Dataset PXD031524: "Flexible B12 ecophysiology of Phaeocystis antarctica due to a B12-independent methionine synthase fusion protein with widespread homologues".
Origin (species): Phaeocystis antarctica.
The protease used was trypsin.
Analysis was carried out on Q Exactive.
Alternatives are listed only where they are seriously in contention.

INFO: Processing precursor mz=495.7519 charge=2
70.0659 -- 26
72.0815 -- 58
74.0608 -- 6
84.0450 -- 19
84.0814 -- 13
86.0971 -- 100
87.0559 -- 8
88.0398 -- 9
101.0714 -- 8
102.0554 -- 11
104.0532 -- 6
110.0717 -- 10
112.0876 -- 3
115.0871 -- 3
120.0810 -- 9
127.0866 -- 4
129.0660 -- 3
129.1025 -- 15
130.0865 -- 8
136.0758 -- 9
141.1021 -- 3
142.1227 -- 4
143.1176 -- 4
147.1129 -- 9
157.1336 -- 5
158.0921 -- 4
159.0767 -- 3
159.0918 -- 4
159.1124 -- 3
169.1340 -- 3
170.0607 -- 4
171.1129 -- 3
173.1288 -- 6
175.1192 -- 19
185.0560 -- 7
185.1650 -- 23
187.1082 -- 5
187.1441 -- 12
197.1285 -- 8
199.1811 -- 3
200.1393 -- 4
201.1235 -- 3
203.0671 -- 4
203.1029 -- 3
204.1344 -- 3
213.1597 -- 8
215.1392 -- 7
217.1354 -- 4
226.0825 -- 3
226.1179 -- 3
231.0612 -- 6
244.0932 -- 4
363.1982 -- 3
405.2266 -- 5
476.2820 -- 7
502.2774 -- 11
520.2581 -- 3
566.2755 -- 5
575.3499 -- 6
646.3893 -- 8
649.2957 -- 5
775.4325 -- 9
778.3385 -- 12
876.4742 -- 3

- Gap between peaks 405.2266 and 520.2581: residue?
  The spacing of 115.0315 matches aspartate (D), whose residue mass is 115.0269.

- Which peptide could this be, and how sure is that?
  VLEEDMVR (0.99)

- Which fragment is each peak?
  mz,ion
86.0971,Imm-L/I
72.0815,Imm-V
185.1650,a2
175.1192,y1
84.0450,Imm-E-H2O
778.3385,y6
102.0554,Imm-E
88.0398,Imm-D
213.1597,b2
104.0532,Imm-M
649.2957,y5
405.2266,y3
158.0921,y1-NH3
520.2581,y4
112.0876,Imm-R-NH3

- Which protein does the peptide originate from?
  Acetyl-CoA carboxylase (PANT1444_LOCUS14217, A0A7S0EX54), residues 2119 to 2126 (shared; other genes: 1).